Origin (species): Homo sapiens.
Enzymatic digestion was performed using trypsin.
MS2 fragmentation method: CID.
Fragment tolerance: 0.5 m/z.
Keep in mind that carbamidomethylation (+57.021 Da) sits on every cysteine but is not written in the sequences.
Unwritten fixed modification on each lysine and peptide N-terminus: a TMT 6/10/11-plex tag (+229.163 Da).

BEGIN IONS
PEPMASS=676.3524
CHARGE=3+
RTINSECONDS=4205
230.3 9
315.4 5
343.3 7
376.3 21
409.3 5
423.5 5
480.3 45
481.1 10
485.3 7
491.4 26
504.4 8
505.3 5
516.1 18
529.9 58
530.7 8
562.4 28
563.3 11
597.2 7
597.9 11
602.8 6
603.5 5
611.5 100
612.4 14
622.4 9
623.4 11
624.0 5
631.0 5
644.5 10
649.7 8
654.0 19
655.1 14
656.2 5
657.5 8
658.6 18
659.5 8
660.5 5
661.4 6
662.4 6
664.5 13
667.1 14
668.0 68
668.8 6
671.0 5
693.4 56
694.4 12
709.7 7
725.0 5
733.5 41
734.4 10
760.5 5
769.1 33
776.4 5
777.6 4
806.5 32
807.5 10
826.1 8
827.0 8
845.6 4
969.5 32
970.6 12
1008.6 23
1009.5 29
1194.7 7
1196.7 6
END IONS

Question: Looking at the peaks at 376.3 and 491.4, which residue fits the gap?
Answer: The gap equals 115.1 and corresponds to aspartate (D), which has a residue mass of 115.0.

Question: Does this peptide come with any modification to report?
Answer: No reportable modification.

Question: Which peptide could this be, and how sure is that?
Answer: NYNSHNVYIMADK (very strong)

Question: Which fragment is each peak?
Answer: b8++ 611.5 | b9++ 668.0 | b7++ 529.9 | y4+ 693.4 | b6++ 480.3 | b10++ 733.5 | b11++ 769.1 | y5+ 806.5 | y6+ 969.5 | y3+ 562.4 | y2+ 491.4 | y1+ 376.3 | y4+ isotope 694.4 | y6+ isotope 970.6 | y3+ isotope 563.3 | y5+ isotope 807.5 | y6++ 485.3 | b5++ 423.5 | b5+ 845.6

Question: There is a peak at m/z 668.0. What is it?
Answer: At m/z 668.0: b9++, corresponding to the first 9 residues (NYNSHNVYI), charge 2+.

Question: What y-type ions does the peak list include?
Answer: y1, y2, y3, y4, y5 and y6.

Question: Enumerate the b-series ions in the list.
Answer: b5, b6, b7, b8, b9, b10 and b11.

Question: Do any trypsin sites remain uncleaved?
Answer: No missed cleavages.